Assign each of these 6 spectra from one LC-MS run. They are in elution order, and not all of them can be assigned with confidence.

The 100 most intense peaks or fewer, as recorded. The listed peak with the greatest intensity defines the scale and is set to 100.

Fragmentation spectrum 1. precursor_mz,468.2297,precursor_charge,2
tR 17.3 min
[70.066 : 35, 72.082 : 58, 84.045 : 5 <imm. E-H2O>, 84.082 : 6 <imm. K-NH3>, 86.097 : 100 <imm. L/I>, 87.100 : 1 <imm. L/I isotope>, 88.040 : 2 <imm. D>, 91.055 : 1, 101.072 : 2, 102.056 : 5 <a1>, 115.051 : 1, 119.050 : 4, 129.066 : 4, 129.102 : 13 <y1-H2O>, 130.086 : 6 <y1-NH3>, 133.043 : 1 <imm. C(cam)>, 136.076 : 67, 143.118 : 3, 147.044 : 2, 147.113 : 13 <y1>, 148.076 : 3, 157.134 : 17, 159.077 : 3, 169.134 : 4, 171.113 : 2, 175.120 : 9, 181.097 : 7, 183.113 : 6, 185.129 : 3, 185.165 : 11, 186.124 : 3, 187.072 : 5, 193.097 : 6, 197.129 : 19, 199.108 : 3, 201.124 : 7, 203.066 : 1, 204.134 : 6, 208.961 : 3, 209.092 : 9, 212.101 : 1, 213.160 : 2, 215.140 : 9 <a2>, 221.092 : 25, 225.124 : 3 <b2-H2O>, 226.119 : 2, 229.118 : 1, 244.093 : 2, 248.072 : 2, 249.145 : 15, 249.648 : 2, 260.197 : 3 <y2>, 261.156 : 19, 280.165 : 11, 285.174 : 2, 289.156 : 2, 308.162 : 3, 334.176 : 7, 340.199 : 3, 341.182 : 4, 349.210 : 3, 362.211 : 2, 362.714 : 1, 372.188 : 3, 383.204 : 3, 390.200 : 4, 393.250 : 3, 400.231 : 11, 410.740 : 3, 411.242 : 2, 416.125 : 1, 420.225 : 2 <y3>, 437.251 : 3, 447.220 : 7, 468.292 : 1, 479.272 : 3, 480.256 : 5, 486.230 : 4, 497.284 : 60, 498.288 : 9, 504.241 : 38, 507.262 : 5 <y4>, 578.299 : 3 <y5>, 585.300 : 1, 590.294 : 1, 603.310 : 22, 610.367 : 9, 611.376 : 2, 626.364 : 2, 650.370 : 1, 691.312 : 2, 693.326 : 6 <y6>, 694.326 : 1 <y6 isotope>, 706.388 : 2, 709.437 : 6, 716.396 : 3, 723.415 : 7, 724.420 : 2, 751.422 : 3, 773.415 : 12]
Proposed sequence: EIDASC[Carbamidomethyl]IK
Confidence in the match: 85%
Molecular formula: C38H66N10O15S
Bond coverage: 6 of 7
Likely also present: YGLVGGEGGK, 2+, precursor 468.74. Ions: y2 at 204.13, b2 at 221.09, y3 at 261.16, b3 at 334.18, y4 at 390.20, y5 at 447.22, y6 at 504.24, y7 at 603.31, y8 at 716.40, y9 at 773.42

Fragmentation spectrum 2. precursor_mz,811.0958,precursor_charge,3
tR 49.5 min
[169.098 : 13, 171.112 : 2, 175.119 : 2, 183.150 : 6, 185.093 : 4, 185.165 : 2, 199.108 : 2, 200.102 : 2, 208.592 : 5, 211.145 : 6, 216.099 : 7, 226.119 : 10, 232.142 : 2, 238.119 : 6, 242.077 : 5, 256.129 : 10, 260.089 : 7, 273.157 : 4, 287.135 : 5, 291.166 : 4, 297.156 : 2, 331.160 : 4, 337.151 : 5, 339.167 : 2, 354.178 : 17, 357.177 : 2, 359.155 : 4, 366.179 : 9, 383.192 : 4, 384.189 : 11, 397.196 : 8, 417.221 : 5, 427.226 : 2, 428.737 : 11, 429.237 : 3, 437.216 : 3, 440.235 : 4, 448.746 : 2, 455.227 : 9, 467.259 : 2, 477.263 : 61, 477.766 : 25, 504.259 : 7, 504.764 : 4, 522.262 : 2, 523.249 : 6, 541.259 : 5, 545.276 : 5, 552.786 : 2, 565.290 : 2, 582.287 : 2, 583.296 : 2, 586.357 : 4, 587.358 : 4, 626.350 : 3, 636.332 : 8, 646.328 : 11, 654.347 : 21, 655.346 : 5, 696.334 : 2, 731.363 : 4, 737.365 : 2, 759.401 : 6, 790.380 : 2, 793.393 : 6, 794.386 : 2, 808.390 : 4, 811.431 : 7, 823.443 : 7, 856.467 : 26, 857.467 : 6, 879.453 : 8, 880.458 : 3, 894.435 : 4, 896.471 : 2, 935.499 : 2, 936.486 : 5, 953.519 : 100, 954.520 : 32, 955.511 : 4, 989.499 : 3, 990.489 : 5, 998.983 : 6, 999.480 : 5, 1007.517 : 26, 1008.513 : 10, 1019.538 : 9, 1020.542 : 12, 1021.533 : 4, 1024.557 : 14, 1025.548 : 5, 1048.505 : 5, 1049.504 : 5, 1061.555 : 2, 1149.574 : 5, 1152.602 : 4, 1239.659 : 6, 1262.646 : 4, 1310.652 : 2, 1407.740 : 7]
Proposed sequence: no confident match

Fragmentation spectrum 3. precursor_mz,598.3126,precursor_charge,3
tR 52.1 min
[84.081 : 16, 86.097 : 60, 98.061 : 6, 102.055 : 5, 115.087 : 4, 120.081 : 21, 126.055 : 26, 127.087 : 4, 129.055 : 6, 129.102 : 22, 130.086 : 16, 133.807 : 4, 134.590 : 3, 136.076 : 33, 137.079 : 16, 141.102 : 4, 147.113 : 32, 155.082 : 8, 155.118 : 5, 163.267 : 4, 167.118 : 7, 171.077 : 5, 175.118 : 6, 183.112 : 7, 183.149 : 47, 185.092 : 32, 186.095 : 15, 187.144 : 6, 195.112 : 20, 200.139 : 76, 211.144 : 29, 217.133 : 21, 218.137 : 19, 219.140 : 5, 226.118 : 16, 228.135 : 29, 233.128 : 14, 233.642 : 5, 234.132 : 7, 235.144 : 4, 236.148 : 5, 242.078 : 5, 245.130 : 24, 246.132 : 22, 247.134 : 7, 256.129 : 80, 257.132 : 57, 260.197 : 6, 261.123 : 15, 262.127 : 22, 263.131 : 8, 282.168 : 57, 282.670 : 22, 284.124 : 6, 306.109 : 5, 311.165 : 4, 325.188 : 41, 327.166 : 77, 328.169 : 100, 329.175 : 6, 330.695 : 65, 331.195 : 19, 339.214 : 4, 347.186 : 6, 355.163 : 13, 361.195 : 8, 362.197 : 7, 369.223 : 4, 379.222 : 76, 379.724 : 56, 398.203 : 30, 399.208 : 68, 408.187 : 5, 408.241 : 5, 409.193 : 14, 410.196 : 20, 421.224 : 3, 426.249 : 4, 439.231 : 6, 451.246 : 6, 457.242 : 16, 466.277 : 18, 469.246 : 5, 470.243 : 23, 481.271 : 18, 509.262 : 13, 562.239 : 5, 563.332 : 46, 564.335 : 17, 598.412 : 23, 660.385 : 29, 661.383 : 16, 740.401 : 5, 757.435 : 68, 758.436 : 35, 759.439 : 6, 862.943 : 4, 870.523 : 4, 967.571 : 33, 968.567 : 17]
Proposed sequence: not identified
Part of the spectrum fits: NLPLPPPPPPR, 2+, precursor 597.86. Ions: y1 at 175.12, b2 at 228.14, b3 at 325.19, y3 at 369.22, y4 at 466.28, y5 at 563.33, y6 at 660.39, y7 at 757.44, y8 at 870.52, y9 at 967.57

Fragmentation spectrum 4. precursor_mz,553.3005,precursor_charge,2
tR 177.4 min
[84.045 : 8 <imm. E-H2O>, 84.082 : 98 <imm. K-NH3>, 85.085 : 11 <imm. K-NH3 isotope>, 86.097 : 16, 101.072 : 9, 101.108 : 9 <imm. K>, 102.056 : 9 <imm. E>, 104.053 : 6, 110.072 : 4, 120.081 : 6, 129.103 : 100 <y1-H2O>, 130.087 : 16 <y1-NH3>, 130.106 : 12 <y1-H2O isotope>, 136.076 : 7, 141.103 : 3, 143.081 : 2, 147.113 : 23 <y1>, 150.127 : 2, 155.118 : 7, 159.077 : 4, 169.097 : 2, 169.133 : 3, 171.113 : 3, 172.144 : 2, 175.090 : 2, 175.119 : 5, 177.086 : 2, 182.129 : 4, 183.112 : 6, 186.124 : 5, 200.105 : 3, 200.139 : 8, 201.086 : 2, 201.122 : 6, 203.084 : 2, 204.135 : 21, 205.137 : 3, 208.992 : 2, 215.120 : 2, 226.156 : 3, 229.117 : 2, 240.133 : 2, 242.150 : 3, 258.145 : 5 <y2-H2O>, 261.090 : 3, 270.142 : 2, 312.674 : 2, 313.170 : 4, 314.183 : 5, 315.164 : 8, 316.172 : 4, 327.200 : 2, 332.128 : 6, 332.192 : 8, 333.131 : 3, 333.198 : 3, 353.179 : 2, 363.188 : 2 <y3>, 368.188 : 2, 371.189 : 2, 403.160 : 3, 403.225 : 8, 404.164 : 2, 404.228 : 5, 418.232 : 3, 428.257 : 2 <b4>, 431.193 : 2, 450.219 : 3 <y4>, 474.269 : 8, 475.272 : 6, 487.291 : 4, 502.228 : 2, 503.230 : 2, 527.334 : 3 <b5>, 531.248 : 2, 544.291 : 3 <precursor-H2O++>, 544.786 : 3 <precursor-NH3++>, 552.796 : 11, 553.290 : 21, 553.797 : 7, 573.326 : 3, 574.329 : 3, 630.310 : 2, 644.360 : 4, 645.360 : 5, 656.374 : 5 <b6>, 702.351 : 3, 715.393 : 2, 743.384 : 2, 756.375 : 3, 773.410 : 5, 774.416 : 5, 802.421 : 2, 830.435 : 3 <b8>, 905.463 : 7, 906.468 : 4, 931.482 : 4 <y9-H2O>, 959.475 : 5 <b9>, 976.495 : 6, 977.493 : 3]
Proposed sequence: RATVVESSEK
Confidence in the match: 85%
Molecular formula: C45H80N14O18
Bond coverage: 6 of 9

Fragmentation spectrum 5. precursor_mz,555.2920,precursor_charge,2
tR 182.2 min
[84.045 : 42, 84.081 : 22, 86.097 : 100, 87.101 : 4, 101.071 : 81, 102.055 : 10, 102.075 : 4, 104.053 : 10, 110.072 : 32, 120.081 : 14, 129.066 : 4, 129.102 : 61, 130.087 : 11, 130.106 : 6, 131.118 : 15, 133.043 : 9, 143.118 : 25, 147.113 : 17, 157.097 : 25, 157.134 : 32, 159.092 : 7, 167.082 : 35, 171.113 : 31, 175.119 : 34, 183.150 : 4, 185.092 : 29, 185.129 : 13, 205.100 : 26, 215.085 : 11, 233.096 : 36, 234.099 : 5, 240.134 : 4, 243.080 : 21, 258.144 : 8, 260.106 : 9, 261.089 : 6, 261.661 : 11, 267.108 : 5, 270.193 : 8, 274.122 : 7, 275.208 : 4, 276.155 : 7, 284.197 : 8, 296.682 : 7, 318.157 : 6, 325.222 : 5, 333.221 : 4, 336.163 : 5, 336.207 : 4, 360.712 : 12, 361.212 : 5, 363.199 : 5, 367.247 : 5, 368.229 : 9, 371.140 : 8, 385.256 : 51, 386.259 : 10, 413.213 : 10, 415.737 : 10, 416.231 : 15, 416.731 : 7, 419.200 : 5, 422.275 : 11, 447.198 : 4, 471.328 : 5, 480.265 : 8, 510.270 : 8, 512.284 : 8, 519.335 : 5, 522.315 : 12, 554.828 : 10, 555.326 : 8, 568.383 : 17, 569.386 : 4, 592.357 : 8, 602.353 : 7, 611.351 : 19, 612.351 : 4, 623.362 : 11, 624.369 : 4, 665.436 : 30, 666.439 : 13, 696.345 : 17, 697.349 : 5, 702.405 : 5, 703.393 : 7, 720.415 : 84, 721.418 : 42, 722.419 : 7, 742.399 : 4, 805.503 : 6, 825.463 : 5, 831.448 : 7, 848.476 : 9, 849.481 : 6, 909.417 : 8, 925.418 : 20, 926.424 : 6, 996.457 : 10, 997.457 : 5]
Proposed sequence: unknown

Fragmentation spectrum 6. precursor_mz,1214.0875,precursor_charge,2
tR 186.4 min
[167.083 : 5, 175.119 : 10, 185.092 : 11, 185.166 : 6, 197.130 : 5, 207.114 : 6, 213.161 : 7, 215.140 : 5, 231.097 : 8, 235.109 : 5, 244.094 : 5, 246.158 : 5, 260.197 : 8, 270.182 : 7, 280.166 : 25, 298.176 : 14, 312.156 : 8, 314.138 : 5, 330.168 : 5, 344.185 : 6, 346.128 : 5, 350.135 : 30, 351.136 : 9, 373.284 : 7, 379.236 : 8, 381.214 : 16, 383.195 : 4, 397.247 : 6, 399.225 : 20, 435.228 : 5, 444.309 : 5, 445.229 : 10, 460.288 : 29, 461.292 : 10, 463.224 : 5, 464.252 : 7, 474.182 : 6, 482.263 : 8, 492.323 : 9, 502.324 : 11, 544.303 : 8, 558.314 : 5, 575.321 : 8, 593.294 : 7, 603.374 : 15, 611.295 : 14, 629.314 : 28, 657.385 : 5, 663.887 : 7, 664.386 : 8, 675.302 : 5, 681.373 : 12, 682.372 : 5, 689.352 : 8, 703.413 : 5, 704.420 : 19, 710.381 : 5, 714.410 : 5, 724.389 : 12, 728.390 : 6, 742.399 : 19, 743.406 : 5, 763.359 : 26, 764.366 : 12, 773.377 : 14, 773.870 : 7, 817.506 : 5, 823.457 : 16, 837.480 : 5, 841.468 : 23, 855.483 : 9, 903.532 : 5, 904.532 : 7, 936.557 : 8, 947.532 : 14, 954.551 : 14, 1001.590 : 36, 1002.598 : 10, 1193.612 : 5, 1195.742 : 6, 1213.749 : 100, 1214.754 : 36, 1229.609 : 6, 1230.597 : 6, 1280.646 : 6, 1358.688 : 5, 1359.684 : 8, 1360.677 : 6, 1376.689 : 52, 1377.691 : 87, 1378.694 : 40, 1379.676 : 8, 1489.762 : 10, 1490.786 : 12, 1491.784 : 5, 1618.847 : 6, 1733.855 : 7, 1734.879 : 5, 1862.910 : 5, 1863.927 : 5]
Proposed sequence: unassigned

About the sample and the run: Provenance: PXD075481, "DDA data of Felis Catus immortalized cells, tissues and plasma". organism=Felis catus. Sample details: material: brain tissue; health: healthy. Peptides were produced with trypsin as the protease. Instrument used: Q Exactive HF. Fragmentation used: HCD.